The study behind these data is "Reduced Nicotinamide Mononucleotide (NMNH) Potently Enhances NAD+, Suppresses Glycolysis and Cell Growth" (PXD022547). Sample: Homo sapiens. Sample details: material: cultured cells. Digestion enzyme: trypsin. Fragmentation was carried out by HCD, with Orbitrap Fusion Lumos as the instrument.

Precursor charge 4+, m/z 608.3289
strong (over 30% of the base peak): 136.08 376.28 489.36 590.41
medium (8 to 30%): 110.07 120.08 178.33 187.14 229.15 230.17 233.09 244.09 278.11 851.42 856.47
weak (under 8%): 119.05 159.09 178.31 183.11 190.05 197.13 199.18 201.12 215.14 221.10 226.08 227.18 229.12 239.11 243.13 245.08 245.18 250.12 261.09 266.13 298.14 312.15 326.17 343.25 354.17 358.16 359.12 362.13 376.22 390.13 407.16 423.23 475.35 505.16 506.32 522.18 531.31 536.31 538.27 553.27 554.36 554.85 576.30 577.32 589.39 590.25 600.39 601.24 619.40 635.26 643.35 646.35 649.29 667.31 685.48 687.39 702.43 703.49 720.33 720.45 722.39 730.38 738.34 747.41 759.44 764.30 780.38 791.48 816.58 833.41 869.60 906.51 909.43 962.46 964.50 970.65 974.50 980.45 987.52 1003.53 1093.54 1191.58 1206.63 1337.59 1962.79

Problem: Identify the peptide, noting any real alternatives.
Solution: YNEDLELEDAIHTAILTLK(+229.16)
Chance of being right: 99%

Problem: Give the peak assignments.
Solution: 376.28 y1; 489.36 y2; 590.41 y3; 136.08 Y immonium; 230.17 intact tag; 278.11 b2; 187.14 int. LT-CO; 110.07 H immonium; 244.09 int. NE; 522.18 b4; 261.09 b2-NH3; 243.13 int. LE; 215.14 int. LT; 505.16 b4-NH3; 703.49 y4; 359.12 int. NED; 869.60 y6-H2O; 358.16 int. EDL; 423.23 int. AIHT; 685.48 y4-H2O; 239.11 int. HT; 197.13 int. LT-H2O; 407.16 b3; 245.08 int. ED; 201.12 int. DL-CO; 245.18 y2^2+; 635.26 b5; 970.65 y7-H2O; 390.13 b3-NH3; 554.36 y8-H2O^2+; 962.46 b17-H2O^2+; 199.18 int. IL-CO; 227.18 int. IL; 226.08 int. NE-H2O; 554.85 y8-NH3^2+; 229.12 int. DL; 816.58 y5; 250.12 a2; 221.10 int. HT-H2O

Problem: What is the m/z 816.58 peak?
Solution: The signal at m/z 816.58 is annotated y5: the last 5 residues (ILTLK), charge 1+.

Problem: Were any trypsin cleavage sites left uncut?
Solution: None present.

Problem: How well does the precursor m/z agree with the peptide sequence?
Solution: Calculated m/z: 608.3296; error: -1.1 ppm.

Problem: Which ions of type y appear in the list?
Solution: y1, y2, y3, y4 and y5.